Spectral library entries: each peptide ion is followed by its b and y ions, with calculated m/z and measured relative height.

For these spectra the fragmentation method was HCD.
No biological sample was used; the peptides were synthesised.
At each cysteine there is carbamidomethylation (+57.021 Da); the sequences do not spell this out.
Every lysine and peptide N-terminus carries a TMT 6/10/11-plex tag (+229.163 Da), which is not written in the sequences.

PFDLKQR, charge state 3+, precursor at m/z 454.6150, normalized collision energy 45
175.119   950 [y1]
303.178   140 [y2]
327.223   40 [b1]
330.721   20 [y3++]
387.263   300 [y4++]
444.777   30 [y5++]
474.291   270 [b2]
518.311   60 [y6++]
530.334   40 [b5++]
589.318   1000 [b3]
594.363   40 [b6++]
660.435   30 [y3]
702.402   100 [b4]
773.519   60 [y4]
888.546   40 [y5]
1035.615   90 [y6]

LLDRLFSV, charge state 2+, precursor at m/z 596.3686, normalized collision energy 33
118.086   299 [y1]
205.118   567 [y2]
343.254   587 [b1]
352.187   124 [y3]
364.237   577 [b4++]
420.779   196 [b5++]
456.338   289 [b2]
494.313   516 [b6++]
537.829   598 [b7++]
571.365   948 [b3]
621.372   1000 [y5]
736.399   134 [y6]
849.483   526 [y7]

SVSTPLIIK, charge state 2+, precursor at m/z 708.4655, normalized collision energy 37
317.202   490 [b1]
376.276   1000 [y1]
416.271   390 [b2]
489.360   540 [y2]
503.303   450 [b3]
602.444   280 [y3]
604.350   710 [b4]
715.528   90 [y4]
812.581   820 [y5]
814.487   380 [b6]
913.628   110 [y6]
927.571   320 [b7]
1000.660   230 [y7]
1040.655   190 [b8]
1099.729   60 [y8]

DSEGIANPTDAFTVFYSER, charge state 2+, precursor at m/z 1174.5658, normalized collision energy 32
175.119   270 [y1]
345.197   420 [b1]
391.194   100 [y3]
432.229   140 [b2]
554.257   130 [y4]
560.277   20 [y9++]
561.272   450 [b3]
618.293   400 [b4]
701.325   240 [y5]
731.377   620 [b5]
800.394   100 [y6]
802.414   650 [b6]
901.441   150 [y7]
916.457   1000 [b7]
1048.510   70 [y8]
1114.558   60 [b9]
1119.547   790 [y9]
1229.585   390 [b10]
1234.574   60 [y10]
1300.622   80 [b11]
1335.622   30 [y11]
1432.674   440 [y12]
1447.690   30 [b12]
1546.717   120 [y13]
1617.754   130 [y14]
1647.806   40 [b14]
1787.860   30 [y16]

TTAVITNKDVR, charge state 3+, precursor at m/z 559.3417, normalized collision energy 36
175.119   160 [y1]
274.187   730 [y2]
331.218   50 [b1]
432.266   30 [b2]
503.303   110 [b3]
537.827   20 [y7++]
602.371   180 [b4]
622.880   30 [y9++]
644.405   20 [b8++]
673.404   50 [y10++]
701.919   1000 [b9++]
715.455   70 [b5]
751.453   70 [b10++]
816.503   20 [b6]
860.515   10 [y5]
961.563   60 [y6]
1074.647   30 [y7]
1173.715   40 [y8]

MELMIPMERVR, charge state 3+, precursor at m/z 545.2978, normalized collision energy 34
175.119   320 [y1]
215.648   280 [y3++]
274.187   50 [y2]
280.169   30 [y4++]
361.211   60 [b1]
394.216   870 [y6++]
430.288   50 [y3]
450.758   90 [y7++]
490.253   320 [b2]
516.278   30 [y8++]
559.331   50 [y4]
572.820   140 [y9++]
603.337   820 [b3]
637.341   60 [y10++]
680.853   110 [b9++]
690.372   100 [y5]
730.387   80 [b10++]
734.378   1000 [b4]
787.424   630 [y6]
847.462   220 [b5]
900.508   30 [y7]

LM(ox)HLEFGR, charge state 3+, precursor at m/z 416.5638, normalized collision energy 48
175.119   320 [y1]
232.140   110 [y2]
343.254   1000 [b1]
379.209   310 [y3]
490.290   70 [b2]
508.251   170 [y4]
621.336   80 [y5]

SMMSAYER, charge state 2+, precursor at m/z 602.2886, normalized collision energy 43
175.119   1000 [y1]
304.162   80 [y2]
317.202   290 [b1]
448.243   310 [b2]
467.225   50 [y3]
538.262   70 [y4]
579.283   280 [b3]
625.294   70 [y5]
666.315   490 [b4]
737.352   360 [b5]
756.334   70 [y6]
887.375   70 [y7]
900.416   60 [b6]

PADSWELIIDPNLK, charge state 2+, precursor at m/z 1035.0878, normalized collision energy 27
376.276   100 [y1]
398.260   30 [b2]
489.360   30 [y2]
513.287   280 [b3]
600.319   30 [b4]
700.456   1000 [y4]
786.398   40 [b5]
815.482   110 [y5]
915.441   70 [b6]
928.567   90 [y6]
1028.525   80 [b7]
1041.651   50 [y7]
1141.609   80 [b8]
1154.735   30 [y8]
1254.693   60 [b9]
1283.777   20 [y9]
1369.720   320 [b10]
1556.889   50 [y11]

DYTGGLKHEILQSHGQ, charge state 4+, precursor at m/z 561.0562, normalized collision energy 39
147.076   120 [y1]
204.098   70 [y2]
341.157   140 [y3]
345.197   240 [b1]
428.189   90 [y4]
444.255   270 [b8+++]
487.270   590 [b9+++]
508.260   110 [b2]
524.762   20 [y9++]
524.964   250 [b10+++]
556.247   30 [y5]
562.659   100 [b11+++]
597.350   1000 [b7++]
605.345   70 [b12+++]
609.308   50 [b3]
634.356   20 [b13+++]
665.880   140 [b8++]
669.331   70 [y6]
723.351   220 [b5]
730.401   150 [b9++]
782.416   50 [y7]
786.943   80 [b10++]
836.435   50 [b6]
843.485   50 [b11++]
907.514   20 [b12++]
911.458   20 [y8]